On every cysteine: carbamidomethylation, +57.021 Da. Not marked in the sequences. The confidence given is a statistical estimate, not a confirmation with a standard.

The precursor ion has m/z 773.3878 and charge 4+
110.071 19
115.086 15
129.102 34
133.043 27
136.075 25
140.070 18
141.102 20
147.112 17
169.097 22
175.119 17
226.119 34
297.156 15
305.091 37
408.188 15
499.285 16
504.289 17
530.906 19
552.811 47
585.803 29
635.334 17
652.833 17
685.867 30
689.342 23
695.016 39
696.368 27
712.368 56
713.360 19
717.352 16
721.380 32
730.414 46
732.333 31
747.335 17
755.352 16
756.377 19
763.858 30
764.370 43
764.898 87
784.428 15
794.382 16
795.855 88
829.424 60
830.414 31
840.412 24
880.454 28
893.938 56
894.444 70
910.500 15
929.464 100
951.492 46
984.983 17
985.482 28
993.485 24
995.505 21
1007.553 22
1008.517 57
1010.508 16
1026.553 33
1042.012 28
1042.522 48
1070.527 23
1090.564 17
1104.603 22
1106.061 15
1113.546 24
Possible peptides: {"ISREPEPAAGPQAEESATVSAPAPMSPTRR": "90%"}
Formula: C129H212N40O46S
Calculated monoisotopic mass: 3089.5200 Da
Precursor mass error: +0.7 ppm
Matched intensity: 55%
Measured neutral mass: 3089.522 Da
Identified fragments:
110.071 19 ?
115.086 15 ?
129.102 34 ?
133.043 27 ?
136.075 25 ?
140.070 18 ?
141.102 20 internal PA-CO
147.112 17 ?
169.097 22 internal PA
175.119 17 y1+
226.119 34 internal PQ
297.156 15 internal PQA
305.091 37 ?
408.188 15 ?
499.285 16 ?
504.289 17 ?
530.906 19 ?
552.811 47 ?
585.803 29 y11++
635.334 17 y12++
652.833 17 b13++
685.867 30 y13++
689.342 23 ?
695.016 39 y20+++
696.368 27 ?
712.368 56 b6+
713.360 19 ?
717.352 16 b14++
721.380 32 y14++
730.414 46 ?
732.333 31 ?
747.335 17 ?
755.352 16 ?
756.377 19 y15-NH3++
763.858 30 ?
764.370 43 ?
764.898 87 y15++
784.428 15 ?
794.382 16 ?
795.855 88 ?
829.424 60 y16++
830.414 31 ?
840.412 24 ?
880.454 28 b8+
893.938 56 y17++
894.444 70 y17++ isotope
910.500 15 ?
929.464 100 y18++
951.492 46 b9+
984.983 17 y19-NH3++
985.482 28 y19-NH3++ isotope
993.485 24 y19++
995.505 21 y9-NH3+
1007.553 22 ?
1008.517 57 b10+
1010.508 16 ?
1026.553 33 ?
1042.012 28 y20++
1042.522 48 y20++ isotope
1070.527 23 y21++
1090.564 17 ?
1104.603 22 ?
1106.061 15 y22++
1113.546 24 ?

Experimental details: Spectra were acquired by HCD fragmentation. The sample consists of synthetic peptides.